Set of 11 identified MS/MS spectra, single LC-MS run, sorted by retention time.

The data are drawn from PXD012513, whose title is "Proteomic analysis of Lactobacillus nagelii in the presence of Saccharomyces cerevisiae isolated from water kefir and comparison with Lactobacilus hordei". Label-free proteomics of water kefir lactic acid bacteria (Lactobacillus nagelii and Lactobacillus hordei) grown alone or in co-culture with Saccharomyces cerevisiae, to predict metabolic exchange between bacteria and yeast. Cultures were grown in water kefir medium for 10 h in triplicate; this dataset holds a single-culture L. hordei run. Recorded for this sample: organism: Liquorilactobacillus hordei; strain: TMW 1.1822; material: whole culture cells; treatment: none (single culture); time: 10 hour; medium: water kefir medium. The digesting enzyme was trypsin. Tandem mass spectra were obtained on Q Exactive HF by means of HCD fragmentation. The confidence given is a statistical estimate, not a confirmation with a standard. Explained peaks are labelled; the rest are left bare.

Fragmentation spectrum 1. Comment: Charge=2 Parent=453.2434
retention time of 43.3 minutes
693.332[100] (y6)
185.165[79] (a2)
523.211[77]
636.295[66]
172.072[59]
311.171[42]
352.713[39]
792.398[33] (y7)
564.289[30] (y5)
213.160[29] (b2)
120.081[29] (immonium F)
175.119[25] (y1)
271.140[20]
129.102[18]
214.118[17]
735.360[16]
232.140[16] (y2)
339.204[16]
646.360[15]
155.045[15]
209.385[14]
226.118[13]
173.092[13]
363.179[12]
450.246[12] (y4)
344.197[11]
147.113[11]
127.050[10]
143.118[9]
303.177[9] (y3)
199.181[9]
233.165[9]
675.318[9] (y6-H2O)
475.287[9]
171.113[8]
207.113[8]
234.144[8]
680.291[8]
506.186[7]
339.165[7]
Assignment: IVENFAGR
Certainty: 99%
Runners-up: none close
Calculated mass: 904.4767 Da
Likely interfering peptide: GNVIC[+57.0215]MGR (2+), giving 172.072 (b2), 271.140 (b3), 363.179 (y3), 523.211 (y4), 636.295 (y5), 735.360 (y6)

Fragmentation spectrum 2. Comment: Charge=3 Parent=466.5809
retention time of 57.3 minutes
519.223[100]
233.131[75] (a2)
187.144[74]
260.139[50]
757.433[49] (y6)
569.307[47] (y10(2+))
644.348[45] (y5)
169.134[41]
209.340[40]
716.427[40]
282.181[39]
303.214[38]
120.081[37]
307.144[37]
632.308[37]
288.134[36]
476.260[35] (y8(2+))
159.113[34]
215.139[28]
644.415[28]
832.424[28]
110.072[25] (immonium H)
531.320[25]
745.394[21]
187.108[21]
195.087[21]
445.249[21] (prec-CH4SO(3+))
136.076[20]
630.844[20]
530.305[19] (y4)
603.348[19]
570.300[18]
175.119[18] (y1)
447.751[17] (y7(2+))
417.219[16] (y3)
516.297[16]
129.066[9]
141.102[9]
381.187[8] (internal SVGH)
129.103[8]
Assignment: M[+15.9949]ISVGHINLQNR
Certainty: 99%
Runners-up: none close
Calculated mass: 1396.7245 Da

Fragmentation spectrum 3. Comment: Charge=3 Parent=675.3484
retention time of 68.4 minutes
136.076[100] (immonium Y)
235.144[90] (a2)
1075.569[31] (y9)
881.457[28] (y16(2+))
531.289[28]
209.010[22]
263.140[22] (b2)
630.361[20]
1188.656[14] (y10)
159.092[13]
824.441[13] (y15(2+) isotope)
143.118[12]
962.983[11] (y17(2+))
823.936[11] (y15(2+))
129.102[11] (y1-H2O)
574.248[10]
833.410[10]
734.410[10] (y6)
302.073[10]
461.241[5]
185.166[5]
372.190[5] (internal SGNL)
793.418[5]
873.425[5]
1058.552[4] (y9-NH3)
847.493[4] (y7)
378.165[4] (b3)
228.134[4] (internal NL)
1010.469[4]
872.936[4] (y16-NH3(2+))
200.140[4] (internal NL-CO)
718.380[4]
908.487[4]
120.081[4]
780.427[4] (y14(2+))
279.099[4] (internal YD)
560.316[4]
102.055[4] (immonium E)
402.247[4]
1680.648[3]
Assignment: VYDSSGNLINNLTTEQKK
Certainty: 90%
Runners-up: none close
Calculated mass: 2023.0222 Da

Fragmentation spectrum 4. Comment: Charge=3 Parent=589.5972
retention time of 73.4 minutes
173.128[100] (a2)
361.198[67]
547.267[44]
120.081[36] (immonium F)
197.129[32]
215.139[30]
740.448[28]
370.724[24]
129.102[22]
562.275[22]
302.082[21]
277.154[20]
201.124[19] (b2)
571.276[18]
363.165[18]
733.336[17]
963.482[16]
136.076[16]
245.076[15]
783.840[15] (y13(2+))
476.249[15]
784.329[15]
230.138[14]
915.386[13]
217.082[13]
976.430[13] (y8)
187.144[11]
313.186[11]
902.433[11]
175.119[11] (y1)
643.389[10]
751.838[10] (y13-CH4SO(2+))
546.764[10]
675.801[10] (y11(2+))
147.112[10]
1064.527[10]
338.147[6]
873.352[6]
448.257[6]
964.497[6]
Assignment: SISEM[+15.9949]NIEAGHEFMR
Certainty: 85%
Runners-up: none close
Calculated mass: 1765.7764 Da

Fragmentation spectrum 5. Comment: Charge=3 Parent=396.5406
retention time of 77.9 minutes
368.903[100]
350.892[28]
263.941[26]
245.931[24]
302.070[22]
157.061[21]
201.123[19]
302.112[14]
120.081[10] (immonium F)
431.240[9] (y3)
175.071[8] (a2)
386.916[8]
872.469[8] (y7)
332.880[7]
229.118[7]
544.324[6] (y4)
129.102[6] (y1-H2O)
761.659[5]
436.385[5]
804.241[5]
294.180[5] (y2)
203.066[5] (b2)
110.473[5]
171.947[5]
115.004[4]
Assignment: SDLDNVLHFK
Certainty: 90%
Runners-up: none close
Calculated mass: 1186.5982 Da

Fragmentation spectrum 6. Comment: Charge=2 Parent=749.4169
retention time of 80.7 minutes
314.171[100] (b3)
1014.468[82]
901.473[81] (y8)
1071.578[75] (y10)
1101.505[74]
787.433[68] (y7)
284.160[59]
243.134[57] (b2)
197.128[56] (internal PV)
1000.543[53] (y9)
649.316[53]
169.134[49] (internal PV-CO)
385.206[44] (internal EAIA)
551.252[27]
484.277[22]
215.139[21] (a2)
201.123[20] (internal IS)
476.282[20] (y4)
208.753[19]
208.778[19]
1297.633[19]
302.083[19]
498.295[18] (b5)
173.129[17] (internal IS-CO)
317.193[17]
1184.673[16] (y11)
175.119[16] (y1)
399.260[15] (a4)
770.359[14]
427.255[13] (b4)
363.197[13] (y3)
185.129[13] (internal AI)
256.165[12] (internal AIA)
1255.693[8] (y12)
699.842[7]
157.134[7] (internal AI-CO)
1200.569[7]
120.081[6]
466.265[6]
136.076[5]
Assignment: IEAIAVNPVDISTR
Certainty: 99%
Runners-up: none close
Calculated mass: 1496.8199 Da

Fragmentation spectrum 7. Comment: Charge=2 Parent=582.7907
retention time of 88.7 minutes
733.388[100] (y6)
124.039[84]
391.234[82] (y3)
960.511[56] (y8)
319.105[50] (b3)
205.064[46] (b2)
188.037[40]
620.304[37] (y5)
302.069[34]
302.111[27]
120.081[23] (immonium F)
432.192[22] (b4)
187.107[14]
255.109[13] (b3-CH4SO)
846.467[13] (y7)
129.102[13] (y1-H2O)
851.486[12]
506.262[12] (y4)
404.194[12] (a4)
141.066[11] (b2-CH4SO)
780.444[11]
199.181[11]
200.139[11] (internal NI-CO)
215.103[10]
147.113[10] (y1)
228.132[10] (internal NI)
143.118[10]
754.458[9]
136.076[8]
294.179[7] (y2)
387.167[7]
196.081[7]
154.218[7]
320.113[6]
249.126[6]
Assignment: GM[+15.9949]NILNDPFK
Certainty: 99%
Runners-up: none close
Calculated mass: 1163.5645 Da

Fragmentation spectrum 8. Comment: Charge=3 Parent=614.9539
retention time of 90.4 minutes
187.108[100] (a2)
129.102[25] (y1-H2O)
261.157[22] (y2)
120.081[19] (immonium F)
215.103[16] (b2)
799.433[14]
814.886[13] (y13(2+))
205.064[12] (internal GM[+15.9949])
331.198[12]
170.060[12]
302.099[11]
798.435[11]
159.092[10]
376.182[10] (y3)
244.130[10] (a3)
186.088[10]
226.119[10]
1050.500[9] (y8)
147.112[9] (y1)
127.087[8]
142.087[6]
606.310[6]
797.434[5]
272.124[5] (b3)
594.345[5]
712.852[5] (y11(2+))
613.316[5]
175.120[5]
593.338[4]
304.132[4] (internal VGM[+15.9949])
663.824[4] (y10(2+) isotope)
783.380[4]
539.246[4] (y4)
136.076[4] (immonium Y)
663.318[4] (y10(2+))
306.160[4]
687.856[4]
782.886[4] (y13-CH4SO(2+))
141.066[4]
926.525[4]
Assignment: DVGM[+15.9949]VFQHFNLYDNK
Certainty: 99%
Runners-up: none close
Calculated mass: 1841.8407 Da

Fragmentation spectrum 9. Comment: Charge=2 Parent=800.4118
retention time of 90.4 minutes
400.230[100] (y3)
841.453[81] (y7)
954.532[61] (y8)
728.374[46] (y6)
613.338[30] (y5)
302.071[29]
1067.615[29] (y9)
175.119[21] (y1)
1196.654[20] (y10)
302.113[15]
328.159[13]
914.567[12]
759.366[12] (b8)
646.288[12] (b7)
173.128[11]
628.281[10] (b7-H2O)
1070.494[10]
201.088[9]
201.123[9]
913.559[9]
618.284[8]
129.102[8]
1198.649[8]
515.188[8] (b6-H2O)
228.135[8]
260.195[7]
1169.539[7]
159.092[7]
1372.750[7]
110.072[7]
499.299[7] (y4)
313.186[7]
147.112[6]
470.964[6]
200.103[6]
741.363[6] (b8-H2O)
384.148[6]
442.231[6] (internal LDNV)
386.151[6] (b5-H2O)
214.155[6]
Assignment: AGSGMELILDNVPQR
Certainty: 99%
Runners-up: none close
Calculated mass: 1598.8086 Da

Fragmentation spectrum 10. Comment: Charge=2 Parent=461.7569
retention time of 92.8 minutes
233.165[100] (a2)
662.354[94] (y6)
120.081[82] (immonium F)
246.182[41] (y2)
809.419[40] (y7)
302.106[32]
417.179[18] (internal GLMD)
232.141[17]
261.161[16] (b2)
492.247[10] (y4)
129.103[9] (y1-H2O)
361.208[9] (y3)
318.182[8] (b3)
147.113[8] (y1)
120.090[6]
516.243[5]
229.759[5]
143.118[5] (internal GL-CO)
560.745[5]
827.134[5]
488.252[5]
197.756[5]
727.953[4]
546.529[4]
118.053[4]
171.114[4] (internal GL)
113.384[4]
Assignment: LFGLMDVK
Certainty: 99%
Runners-up: none close
Calculated mass: 921.4994 Da

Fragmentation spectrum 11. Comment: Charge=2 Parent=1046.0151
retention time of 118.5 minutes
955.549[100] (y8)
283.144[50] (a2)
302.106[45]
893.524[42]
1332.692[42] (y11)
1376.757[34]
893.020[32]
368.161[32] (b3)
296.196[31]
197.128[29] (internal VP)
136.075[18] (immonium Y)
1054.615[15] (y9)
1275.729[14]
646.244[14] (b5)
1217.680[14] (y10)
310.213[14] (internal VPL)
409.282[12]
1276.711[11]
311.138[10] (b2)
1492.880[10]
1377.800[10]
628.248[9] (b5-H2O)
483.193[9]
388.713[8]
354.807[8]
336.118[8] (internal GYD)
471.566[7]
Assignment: YFGYDIDYVPLEQLVEK
Certainty: 90%
Runners-up: none close
Calculated mass: 2090.0248 Da